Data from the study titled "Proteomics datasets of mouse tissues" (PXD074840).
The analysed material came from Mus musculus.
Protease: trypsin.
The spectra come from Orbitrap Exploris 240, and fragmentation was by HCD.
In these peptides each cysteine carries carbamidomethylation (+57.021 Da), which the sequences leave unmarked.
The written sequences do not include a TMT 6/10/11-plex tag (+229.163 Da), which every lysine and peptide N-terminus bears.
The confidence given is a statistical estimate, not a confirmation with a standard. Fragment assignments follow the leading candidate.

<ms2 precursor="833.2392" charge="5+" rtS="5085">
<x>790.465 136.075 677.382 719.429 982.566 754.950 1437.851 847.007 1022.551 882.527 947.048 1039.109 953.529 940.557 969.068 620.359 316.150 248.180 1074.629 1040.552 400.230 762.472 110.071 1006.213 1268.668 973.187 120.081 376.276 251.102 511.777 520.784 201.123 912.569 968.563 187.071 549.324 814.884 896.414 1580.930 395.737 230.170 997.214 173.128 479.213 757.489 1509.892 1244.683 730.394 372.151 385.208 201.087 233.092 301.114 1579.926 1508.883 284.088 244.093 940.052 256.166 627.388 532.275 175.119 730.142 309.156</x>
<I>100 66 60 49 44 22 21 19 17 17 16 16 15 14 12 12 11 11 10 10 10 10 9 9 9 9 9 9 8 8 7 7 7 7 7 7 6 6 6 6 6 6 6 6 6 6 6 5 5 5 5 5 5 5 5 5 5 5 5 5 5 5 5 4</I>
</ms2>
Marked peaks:
y1 +R 175.119
y3 +PQ 400.230
y4 +K 757.489
y8++ 627.388
y10 +PS 1437.851
y10++ 719.429
y11 +A 1508.883
y11++ 754.950
y12 +A 1579.926
y13++ +L 847.007
y14++ +A 882.527
y15++ +E 947.048
y16++ +A 982.566
y17++ +I 1039.109
y18++ +A 1074.629
b3 +ATF 549.324
b4 +A 620.359
b5 +G 677.382
b6 +L 790.465
b7 +Y 953.529
b8 +S 1040.552
b10 +LD 1268.668
b8-H2O 1022.551
a6 762.472
internal SL-CO 173.128
internal GE 187.071
internal AE 201.087
internal SL 201.123
internal YS-H2O 233.092
internal DQ 244.093
internal YS 251.102
internal AIA 256.166
internal GDQ 301.114
internal SLD 316.150
internal GDQA 372.151
internal AIAE 385.208
internal YSLD 479.213
H immonium 110.071
F immonium 120.081
Y immonium 136.075
cleaved tag 230.170
y11 isotope 1509.892
y12 isotope 1580.930
ID: ATFAGLYSLDMGEEGDQAIAEALAAPSHFVLKPQR - 99%
Mods: only the fixed ones | Elemental formula: C181[13C]8H295N45[15N]2O56S | Bond coverage: 20 of 34 | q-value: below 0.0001 | Measured neutral mass: 4161.160 Da | Order not shown by the fragments: A1-F3, L9-D10, M11-Q17, P26-S27, H28-L31, P33-Q34